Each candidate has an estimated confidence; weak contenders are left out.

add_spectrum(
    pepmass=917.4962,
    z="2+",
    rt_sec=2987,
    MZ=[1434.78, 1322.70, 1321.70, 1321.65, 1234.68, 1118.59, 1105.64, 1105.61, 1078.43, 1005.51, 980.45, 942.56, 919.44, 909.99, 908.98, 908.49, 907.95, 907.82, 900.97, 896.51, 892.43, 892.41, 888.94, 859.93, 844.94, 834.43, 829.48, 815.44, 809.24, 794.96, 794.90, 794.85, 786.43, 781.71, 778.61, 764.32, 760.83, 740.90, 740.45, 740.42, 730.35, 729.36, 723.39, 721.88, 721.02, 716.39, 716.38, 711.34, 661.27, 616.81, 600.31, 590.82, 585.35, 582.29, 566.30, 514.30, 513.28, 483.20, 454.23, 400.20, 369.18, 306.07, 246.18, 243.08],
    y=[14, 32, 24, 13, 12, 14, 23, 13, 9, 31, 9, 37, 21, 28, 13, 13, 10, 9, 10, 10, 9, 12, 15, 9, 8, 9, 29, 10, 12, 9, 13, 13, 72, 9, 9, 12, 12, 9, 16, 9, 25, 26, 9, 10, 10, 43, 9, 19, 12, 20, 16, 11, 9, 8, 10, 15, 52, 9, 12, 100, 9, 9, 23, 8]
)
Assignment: VYHLSEYLLNENLVK - 0.99
PTMs: none; Calculated mass: 1832.9672 Da; Precursor error: +5.8 ppm; Explained intensity: 56%; Organism: Candidatus Lokiarchaeum; Order not shown by the fragments: V1-Y2, E11-L13, V14-K15
Explained peaks: 400.20 [b3]; 786.43 [y13^2]; 513.28 [b4]; 716.39 [y6]; 942.56 [y8]; 1322.70 [y11+i]; 1005.51 [b8]; 829.48 [y7]; 729.36 [b6]; 1321.70 [y11]; 1105.64 [y9]; 616.81 [b10^2]; 711.34 [b6-18]; 600.31 [b5]; 1118.59 [b9]; 1434.78 [y12]; 794.90 [b13^2]; 908.49 [p-18^2]; 908.98 [p-17^2]; 1234.68 [y10]; 892.43 [b7]; 582.29 [b5-18]

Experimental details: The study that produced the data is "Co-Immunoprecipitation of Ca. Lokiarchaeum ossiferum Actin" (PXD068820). Sample origin: Candidatus Lokiarchaeum ossiferum. Sample details: material: formaldehyde-crosslinked cell lysate; treatment: IgG beads (control); extract: immunoprecipitation, on-bead digest. Protease for the digest: trypsin. Mass spectrometer: timsTOF HT.